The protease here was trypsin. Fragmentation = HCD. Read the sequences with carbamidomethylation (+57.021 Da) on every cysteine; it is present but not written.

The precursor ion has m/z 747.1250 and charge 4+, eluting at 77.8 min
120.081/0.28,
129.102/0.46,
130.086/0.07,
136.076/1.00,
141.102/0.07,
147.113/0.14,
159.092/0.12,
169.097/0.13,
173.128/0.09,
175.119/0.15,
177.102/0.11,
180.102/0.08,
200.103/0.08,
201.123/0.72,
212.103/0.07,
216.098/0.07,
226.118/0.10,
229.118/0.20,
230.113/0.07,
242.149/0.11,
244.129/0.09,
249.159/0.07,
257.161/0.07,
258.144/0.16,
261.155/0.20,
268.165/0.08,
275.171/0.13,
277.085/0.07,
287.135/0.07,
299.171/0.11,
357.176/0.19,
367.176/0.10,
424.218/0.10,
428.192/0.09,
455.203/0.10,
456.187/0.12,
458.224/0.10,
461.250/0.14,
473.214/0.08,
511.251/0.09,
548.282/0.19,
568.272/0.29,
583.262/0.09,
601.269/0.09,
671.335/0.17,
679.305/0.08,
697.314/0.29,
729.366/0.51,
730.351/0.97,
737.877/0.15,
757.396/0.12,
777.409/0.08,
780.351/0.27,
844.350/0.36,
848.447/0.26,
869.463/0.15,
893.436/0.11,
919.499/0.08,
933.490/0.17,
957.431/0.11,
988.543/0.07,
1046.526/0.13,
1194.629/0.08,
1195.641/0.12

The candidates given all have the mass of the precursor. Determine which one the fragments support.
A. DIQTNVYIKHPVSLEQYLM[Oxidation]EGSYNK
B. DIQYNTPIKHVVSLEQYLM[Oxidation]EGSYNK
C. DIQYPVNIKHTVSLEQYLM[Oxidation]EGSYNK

A = DIQTNVYIKHPVSLEQYLM[Oxidation]EGSYNK.

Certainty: 0.99
Peak assignments: y1-H2O = 129.102 | y1-NH3 = 130.086 | immonium Y = 136.076 | y1 = 147.113 | a2 = 201.123 | internal QT-H2O = 212.103 | internal TN = 216.098 | b2 = 229.118 | internal QT = 230.113 | internal IQ = 242.149 | y2-NH3 = 244.129 | y2 = 261.155 | internal M[Oxidation]E = 277.085 | b3 = 357.176 | y3 = 424.218 | b4 = 458.224 | y4 = 511.251 | y5 = 568.272 | b6 = 671.335 | y6-H2O = 679.305 | y6 = 697.314 | y13-H2O^2 = 780.351 | y7 = 844.350 | b15^2 = 869.463 | y8-CH4SO = 893.436 | b16^2 = 933.490 | y8 = 957.431 | b10-H2O = 1194.629 | b10-H2O M+1 = 1195.641